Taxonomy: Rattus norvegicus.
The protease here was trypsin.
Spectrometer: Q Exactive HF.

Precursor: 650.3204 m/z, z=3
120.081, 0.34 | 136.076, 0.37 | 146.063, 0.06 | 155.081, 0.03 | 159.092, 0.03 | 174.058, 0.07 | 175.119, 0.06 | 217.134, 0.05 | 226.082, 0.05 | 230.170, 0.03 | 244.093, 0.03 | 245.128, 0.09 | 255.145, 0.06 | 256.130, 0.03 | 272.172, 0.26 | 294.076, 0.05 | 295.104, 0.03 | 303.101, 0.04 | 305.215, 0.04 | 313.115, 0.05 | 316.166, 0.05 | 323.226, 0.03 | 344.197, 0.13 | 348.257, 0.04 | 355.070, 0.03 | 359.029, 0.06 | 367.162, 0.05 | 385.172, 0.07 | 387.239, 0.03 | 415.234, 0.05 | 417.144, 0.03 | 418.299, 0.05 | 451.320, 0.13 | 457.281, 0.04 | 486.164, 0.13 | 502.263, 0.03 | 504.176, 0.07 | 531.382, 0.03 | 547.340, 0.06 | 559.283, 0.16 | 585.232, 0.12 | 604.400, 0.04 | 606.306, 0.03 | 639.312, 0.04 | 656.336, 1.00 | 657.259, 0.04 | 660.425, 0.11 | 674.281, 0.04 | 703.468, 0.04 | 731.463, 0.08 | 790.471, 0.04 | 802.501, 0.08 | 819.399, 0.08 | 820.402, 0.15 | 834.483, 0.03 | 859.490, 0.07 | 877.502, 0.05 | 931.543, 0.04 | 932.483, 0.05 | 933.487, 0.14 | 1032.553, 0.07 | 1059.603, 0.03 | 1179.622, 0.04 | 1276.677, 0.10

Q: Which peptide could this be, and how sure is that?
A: (+42.01)-MENSVAPFVLYPGTEPR
How sure: confident

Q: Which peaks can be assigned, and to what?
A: y6+ (656.34) | imm Y (136.08) | imm F (120.08) | y2+ (272.17) | y5+ (559.28) | internal-PFV (344.20) | b4-H2O+ (486.16) | b5-H2O+ (585.23) | internal-PF (245.13) | y7+ (819.40) | internal-PGTE (385.17) | b4+ (504.18) | b1+ (174.06) | a1+ (146.06) | y2-NH3+ (255.15) | y1+ (175.12) | y8+ (932.48) | internal-VAPF (415.23) | internal-PF-CO (217.13) | internal-EN-H2O (226.08) | internal-APF (316.17) | b6+ (674.28) | b6-NH3+ (657.26) | y6-NH3+ (639.31) | internal-PFVL (457.28) | b2+ (303.10) | internal-EN (244.09) | internal-PGT (256.13) | y4+ (502.26) | b3+ (417.14) | internal-PG (155.08)